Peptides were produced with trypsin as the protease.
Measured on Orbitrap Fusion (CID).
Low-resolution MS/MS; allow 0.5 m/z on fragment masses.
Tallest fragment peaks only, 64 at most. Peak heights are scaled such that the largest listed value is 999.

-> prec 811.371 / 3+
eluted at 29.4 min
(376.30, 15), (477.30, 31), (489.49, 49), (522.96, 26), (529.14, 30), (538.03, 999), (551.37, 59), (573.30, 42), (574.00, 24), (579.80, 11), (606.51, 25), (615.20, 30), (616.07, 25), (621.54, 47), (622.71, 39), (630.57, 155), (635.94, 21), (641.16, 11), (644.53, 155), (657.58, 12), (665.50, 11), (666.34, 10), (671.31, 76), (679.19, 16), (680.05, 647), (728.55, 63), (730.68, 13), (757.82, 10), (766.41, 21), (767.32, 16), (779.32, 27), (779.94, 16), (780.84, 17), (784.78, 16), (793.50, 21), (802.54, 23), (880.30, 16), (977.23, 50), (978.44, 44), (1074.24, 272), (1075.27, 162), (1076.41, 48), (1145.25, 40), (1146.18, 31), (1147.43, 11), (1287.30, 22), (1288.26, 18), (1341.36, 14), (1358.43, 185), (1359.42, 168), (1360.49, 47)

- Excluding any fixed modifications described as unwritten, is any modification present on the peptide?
  Yes, a TMT 6/10/11-plex tag on the N-terminus, carbamidomethylation on C2, carbamidomethylation on C4, carbamidomethylation on C13 and a TMT 6/10/11-plex tag on K16.

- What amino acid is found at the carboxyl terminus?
  Lysine, symbol K.

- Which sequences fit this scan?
  (+229.16)-NC(+57.02)HC(+57.02)ENGWAPPNC(+57.02)ETK(+229.16)
Confidence: near certain

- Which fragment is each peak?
  * 477.30 = y_2
* 977.23 = y_6
* 1074.24 = y_7
* 538.03 = y_7²⁺
* 1145.25 = y_8
* 573.30 = y_8²⁺
* 1287.30 = b_8
* 644.53 = b_8²⁺
* 1358.43 = b_9
* 680.05 = b_9²⁺
* 1075.27 = y_7 M+1
* 1146.18 = y_8 M+1
* 1288.26 = b_8 M+1
* 1359.42 = b_9 M+1

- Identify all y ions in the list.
  y2, y6, y7 and y8.

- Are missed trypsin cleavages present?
  None were missed.